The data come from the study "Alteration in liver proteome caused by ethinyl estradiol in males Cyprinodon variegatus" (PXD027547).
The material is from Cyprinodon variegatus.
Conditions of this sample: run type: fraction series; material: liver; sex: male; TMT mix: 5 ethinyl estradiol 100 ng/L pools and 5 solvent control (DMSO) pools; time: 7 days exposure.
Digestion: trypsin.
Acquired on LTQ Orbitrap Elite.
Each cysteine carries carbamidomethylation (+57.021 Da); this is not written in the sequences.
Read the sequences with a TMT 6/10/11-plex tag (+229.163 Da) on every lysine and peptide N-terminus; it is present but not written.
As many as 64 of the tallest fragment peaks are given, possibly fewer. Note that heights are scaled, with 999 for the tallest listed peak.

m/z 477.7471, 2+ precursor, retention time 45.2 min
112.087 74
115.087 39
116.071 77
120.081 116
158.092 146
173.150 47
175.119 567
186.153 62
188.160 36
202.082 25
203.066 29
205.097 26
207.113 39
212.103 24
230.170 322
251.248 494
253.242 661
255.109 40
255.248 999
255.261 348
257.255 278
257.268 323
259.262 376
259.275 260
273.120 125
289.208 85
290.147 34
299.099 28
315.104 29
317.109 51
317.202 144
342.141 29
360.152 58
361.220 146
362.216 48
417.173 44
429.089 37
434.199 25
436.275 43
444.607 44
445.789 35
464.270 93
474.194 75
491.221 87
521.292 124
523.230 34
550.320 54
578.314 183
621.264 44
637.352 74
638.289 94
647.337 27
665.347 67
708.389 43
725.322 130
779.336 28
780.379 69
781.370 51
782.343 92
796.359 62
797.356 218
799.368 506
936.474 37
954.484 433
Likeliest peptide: SFGGSDR, near certain, 99%
PTMs: only the fixed ones; Theoretical neutral mass: 953.4769 Da; Precursor mass error: +2.8 ppm; Bonds covered: 6 of 6; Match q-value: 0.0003; Stretches of unproven order: none
Fragment ions:
175.119	y1
954.484	precursor
230.170	tag ion
578.314	b4
158.092	y1-NH3
317.202	b1
273.120	y2-NH3
521.292	b3
120.081	imm F
638.289	y6
464.270	b2
491.221	y5
289.208	a1
474.194	y5-NH3
637.352	a5
112.087	imm R-NH3
780.379	b6
665.347	b5
360.152	y3-NH3
550.320	a4
317.109	internal GGSD
417.173	y4-NH3
621.264	y6-NH3
436.275	a2
290.147	y2
647.337	b5-H2O
434.199	y4
202.082	internal GGS